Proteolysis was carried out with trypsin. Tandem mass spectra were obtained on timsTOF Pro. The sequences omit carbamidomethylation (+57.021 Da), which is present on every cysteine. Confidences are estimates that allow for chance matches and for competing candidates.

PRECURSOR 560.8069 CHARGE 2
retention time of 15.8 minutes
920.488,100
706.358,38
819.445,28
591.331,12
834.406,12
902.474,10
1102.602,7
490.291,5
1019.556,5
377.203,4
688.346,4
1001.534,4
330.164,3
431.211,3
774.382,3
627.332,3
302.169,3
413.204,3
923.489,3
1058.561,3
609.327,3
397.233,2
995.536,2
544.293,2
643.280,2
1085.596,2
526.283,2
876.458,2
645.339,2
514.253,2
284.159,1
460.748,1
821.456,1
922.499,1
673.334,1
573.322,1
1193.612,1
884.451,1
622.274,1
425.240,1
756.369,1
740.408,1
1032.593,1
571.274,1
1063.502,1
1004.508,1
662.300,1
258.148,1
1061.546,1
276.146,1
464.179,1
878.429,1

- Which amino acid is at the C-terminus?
  The residue is lysine (K).

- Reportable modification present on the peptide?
  No reportable modification.

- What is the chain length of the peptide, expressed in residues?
  Residue count: 10.

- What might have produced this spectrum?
  TVTLDTLTEK
Confidence: 0.99
Close rivals: n/a

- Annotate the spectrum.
  284.159 -> b3-H2O, 302.169 -> b3, 330.164 -> int TLD, 377.203 -> y3, 431.211 -> int TLDT, 460.748 -> y8 2+, 573.322 -> y5-H2O, 591.331 -> y5, 688.346 -> y6-H2O, 706.358 -> y6, 819.445 -> y7, 902.474 -> y8-H2O, 920.488 -> y8, 1019.556 -> y9

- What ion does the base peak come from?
  m/z 920.488 is labelled y8, which refers to the last 8 residues (TLDTLTEK), charge 1+.

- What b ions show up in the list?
  b3.